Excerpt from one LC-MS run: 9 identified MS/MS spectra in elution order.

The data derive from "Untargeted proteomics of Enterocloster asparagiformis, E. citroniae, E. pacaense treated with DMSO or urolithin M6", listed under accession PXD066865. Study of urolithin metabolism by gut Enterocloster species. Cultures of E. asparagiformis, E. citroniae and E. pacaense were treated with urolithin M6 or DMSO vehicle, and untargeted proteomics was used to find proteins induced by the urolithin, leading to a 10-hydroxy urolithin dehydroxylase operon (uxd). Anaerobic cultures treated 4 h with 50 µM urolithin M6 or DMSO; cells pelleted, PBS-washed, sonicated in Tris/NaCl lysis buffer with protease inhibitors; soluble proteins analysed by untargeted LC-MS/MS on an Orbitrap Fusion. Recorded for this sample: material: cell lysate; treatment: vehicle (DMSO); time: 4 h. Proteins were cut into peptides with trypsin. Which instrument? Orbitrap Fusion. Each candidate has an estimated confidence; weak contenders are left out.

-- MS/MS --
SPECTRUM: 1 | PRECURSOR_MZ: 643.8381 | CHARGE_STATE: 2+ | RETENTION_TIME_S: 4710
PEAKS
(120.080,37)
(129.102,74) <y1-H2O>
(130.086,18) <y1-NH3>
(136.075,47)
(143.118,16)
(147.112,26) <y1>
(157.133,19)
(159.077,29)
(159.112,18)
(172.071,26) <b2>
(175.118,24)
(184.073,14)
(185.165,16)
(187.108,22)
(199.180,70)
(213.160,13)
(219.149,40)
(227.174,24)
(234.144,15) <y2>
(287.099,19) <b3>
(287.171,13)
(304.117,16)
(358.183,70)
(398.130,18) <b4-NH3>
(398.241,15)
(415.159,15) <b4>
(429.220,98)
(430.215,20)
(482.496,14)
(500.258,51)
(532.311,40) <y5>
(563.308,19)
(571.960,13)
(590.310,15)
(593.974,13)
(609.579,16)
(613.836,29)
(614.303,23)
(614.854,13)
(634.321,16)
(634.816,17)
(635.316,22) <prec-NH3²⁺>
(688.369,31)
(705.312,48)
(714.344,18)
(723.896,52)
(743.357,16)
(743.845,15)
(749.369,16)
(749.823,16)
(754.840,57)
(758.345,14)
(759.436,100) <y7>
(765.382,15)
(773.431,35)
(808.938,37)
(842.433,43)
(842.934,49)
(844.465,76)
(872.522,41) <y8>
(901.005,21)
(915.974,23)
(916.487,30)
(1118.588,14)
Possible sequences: {"NGDQININALSK": 0.99}
Mods: none; Chemical formula: C53H91N17O20; Precursor mass error: -0.8 ppm; Share of listed intensity explained: 22%

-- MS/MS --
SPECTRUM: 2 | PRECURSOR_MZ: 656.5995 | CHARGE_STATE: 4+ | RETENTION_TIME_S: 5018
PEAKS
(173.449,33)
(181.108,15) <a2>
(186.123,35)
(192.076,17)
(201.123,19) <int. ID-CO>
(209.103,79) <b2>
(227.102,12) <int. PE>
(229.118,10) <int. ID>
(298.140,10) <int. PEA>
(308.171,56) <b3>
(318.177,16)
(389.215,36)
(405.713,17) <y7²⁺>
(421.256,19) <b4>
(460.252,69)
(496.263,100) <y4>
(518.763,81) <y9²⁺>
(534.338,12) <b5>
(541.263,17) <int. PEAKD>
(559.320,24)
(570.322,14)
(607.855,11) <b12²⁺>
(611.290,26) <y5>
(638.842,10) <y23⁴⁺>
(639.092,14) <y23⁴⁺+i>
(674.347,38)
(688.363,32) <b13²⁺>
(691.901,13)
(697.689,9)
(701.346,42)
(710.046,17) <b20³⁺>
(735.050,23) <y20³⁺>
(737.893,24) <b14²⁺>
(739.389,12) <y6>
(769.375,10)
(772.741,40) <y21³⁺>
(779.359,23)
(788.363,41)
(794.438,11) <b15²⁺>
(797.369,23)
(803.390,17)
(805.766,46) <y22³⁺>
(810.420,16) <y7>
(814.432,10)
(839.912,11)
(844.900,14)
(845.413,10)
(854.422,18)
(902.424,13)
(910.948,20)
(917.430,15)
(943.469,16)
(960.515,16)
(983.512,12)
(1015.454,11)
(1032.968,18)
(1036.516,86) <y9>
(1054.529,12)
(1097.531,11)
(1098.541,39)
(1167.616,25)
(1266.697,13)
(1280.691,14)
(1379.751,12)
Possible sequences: {"AHVILAGARPIDC[+58.0055]VIPEAKDPSHR": 0.90}

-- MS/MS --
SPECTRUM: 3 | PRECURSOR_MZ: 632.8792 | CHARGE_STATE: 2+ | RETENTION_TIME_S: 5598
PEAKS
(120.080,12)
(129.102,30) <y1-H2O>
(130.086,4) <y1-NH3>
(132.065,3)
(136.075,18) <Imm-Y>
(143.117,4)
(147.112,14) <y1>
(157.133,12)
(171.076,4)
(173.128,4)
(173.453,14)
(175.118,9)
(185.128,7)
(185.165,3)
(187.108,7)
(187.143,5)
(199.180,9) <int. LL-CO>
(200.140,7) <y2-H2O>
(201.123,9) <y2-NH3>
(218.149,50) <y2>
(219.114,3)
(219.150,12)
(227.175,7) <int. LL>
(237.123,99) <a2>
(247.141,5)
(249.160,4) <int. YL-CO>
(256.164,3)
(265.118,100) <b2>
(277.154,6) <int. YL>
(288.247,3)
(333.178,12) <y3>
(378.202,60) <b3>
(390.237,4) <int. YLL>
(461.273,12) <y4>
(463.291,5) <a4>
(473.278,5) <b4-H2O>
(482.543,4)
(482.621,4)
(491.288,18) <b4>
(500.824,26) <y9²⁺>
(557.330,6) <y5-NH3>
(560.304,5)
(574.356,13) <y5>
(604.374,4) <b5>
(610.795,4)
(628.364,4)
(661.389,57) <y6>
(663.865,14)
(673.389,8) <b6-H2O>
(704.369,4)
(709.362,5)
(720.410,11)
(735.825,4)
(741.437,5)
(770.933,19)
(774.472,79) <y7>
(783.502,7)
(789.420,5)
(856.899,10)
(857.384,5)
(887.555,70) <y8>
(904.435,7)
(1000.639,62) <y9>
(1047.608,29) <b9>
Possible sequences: {"TYLLLSLKDAK": 0.99}
Mods: none; Chemical formula: C59H101N13O17; Precursor mass error: +0.0 ppm; Share of listed intensity explained: 78%

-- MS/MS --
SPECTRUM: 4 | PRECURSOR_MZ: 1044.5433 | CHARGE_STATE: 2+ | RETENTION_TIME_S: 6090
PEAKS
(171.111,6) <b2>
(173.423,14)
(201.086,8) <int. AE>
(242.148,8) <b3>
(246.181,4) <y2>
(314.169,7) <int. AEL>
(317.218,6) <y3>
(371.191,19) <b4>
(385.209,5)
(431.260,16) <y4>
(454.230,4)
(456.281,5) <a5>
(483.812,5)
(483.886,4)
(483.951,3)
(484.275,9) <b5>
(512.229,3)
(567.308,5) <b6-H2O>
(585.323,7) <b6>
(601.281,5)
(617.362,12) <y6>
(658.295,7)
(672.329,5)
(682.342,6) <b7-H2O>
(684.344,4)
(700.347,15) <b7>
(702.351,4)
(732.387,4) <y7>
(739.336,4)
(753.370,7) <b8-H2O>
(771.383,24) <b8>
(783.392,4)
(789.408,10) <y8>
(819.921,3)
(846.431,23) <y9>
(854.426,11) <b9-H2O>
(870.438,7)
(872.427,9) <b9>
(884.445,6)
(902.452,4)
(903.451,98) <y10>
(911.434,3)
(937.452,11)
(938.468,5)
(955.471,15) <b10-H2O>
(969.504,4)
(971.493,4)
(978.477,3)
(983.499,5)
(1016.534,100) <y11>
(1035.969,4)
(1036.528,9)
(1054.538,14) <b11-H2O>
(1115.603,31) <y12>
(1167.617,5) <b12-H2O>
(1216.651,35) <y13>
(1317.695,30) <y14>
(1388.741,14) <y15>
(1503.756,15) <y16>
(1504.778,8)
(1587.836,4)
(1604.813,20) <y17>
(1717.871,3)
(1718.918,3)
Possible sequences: {"AVAELTDATTVIGGGDSVNAVK": 0.99}
Mods: none; Chemical formula: C88H150N24O34; Precursor mass error: -1.2 ppm; Share of listed intensity explained: 79%

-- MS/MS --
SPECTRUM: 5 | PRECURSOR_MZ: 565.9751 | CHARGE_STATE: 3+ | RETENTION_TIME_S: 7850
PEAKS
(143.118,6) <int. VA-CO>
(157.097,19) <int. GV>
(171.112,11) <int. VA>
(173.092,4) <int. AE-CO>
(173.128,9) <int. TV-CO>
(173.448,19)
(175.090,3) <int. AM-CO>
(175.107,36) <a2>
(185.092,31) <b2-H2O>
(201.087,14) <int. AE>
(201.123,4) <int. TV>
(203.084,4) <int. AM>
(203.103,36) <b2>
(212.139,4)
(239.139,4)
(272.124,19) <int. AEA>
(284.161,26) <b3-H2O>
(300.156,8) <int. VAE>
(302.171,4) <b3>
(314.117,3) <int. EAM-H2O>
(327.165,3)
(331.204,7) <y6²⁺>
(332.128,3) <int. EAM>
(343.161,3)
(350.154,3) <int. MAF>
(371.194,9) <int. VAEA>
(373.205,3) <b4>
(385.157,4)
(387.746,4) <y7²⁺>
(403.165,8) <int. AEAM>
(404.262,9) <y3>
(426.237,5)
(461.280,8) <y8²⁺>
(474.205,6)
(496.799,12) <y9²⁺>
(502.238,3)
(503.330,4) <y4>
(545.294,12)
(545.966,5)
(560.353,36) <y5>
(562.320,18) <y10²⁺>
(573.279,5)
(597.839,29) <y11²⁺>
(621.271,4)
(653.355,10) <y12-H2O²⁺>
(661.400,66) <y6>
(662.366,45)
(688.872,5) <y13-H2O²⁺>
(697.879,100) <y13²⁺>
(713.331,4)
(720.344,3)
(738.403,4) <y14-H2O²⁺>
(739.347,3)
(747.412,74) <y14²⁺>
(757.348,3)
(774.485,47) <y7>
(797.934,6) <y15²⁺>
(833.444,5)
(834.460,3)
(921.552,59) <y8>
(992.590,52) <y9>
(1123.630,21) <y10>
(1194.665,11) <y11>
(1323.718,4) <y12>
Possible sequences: {"TTVAEAMAFLTGVTKR": 0.99}
Mods: none; Chemical formula: C74H126N20O23S; Precursor mass error: +0.5 ppm; Share of listed intensity explained: 86%

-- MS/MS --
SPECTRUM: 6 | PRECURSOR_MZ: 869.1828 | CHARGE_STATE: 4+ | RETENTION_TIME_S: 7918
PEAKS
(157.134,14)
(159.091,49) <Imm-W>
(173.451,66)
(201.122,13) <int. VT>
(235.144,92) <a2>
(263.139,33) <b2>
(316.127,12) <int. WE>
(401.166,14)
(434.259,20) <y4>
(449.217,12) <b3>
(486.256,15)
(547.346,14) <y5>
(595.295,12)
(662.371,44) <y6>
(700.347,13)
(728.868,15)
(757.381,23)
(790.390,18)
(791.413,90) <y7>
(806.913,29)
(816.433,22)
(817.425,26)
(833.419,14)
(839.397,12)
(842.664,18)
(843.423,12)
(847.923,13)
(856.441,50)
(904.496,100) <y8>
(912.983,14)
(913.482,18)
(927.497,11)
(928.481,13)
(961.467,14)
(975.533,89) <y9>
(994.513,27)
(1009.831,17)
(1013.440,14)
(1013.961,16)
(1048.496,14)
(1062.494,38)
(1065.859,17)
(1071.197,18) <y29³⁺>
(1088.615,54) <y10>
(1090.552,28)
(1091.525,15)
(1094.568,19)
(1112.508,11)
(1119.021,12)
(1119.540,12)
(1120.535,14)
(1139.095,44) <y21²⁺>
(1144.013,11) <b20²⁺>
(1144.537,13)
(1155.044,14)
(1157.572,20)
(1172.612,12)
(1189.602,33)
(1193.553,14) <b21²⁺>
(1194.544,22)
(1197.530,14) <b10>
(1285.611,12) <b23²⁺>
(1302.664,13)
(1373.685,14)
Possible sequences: {"VYWEDGAQFTPPHDKGVTEEVLAIEDLSTVK": 0.90}
Mods: none; Chemical formula: C157H237N37O52; Precursor mass error: -0.5 ppm; Share of listed intensity explained: 46%

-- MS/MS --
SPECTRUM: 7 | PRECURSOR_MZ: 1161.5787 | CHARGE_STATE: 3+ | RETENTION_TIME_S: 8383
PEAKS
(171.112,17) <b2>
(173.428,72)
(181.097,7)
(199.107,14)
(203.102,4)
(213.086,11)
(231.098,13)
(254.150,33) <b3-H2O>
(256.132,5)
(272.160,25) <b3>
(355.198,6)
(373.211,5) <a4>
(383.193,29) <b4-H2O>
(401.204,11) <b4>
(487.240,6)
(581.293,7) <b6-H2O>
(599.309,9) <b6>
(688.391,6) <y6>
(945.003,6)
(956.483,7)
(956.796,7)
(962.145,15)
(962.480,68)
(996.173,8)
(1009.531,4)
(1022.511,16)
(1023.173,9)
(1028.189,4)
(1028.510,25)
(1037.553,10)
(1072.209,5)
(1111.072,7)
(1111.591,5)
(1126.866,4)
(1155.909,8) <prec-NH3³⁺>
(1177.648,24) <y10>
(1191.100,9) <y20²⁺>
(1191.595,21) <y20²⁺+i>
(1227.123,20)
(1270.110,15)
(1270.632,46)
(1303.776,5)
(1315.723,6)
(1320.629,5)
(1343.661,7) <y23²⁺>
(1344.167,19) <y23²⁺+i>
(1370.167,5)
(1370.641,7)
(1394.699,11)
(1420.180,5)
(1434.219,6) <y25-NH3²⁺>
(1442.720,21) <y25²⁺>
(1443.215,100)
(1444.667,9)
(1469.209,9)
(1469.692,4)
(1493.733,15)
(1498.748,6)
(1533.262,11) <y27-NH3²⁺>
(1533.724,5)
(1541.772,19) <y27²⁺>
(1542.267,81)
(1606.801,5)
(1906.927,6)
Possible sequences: {"GITEPTPTFSAC[+58.0055]FGQAFLELHPTKYAEELVK": 0.90}

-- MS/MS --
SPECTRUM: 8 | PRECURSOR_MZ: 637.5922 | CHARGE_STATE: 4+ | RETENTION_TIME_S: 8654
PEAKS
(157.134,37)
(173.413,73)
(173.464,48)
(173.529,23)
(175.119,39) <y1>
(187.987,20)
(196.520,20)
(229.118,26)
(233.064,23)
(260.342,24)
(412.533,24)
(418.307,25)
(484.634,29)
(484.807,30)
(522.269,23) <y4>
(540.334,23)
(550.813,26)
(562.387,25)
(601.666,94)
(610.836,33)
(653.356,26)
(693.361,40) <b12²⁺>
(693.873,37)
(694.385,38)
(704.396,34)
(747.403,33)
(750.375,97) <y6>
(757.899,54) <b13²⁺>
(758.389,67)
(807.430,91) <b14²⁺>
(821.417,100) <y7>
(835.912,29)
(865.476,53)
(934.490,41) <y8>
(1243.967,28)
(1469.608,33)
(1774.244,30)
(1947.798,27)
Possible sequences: {"NKFQDSKLPLVDEVIALDAEFR": 0.90}
Mods: none; Chemical formula: C115H183N29O36; Precursor mass error: +0.6 ppm; Share of listed intensity explained: 32%

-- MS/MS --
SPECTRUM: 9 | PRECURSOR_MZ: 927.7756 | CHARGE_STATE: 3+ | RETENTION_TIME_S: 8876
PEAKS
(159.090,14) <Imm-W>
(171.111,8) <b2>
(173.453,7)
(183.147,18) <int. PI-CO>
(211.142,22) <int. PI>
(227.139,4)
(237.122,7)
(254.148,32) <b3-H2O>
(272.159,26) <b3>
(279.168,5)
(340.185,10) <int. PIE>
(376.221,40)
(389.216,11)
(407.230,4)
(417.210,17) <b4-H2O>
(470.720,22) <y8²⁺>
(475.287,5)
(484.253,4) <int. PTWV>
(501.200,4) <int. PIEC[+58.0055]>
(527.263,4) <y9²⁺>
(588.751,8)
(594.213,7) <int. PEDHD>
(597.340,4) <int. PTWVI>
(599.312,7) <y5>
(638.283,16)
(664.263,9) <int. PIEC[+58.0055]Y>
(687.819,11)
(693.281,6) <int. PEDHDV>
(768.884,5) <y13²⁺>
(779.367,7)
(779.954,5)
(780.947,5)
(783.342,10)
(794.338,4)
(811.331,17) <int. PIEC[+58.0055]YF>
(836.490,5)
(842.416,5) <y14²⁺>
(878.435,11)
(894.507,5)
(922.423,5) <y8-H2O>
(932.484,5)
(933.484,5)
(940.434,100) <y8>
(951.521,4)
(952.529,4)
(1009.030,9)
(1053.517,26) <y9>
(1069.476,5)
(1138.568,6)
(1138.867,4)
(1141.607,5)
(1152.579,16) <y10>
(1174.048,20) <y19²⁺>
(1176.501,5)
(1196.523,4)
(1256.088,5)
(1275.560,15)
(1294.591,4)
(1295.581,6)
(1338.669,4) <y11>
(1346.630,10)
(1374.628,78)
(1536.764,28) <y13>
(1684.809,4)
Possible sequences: {"GLTYPIEC[+58.0055]YFPTWVIPEDHDVTK": 0.90}